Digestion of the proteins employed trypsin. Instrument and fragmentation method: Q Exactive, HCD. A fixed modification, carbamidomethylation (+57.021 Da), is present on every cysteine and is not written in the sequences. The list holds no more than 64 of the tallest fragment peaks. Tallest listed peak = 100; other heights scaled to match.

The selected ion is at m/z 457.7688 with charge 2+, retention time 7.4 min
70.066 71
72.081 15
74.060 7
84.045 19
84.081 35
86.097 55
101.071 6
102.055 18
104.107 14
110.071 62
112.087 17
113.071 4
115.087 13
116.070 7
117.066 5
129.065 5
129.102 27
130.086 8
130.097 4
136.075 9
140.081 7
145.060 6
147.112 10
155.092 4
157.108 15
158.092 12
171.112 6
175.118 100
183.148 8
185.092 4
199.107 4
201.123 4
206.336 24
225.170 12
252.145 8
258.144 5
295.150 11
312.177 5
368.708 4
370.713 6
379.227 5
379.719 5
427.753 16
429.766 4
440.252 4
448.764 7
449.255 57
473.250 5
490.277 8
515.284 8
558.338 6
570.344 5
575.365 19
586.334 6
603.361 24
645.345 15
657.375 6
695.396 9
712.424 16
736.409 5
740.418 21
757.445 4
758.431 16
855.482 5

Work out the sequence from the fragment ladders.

The precursor at m/z 457.7688 with charge 2+ has a neutral mass of 913.523 Da.

From a start of water plus a proton (19.018), the y ions read from the C-terminal end:
y1 175.118: +156.100 = R
y2 312.177: +137.059 = H
y(n) 645.345: +333.168 = an unread stretch
y(n) 758.431: +113.086 = L/I
The last y ion falls 156.10 short of MH+, which corresponds to R

b series, N-terminal residue first, counted from a proton (1.007):
b(n) 490.277: +489.270 = an unread stretch
b(n) 603.361: +113.084 = L/I
b(n) 740.418: +137.057 = H
Subtracting water and the last b ion from MH+: 156.10 = R

From b 490.277, y 645.345 and the neutral mass: 220.08 = a gap, perhaps G + Y

Together the steps give RL<220.08>LHR, with each open stretch written as its mass. Read L as L or I.

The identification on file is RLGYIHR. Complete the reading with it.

- GY: calculated 220.085, observed 220.08
Total: 913.525 Da calculated, 913.523 Da from the precursor.

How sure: 98%
Fragment matches: y1 (175.12); imm(H) (110.07); prec-NH3++ (449.26); imm(L/I) (86.10); b5 (603.36); b6 (740.42); a5 (575.37); imm(R-NH3) (112.09); a6 (712.42); y6 (758.43); y1-H2O (157.11); y5 (645.35); y1-NH3 (158.09); y2-NH3 (295.15); imm(Y) (136.08); b4 (490.28); prec-H2O++ (448.76); b5-NH3 (586.33); b6++ (370.71); internal LG (171.11); b4-NH3 (473.25); y6++ (379.72); y2 (312.18)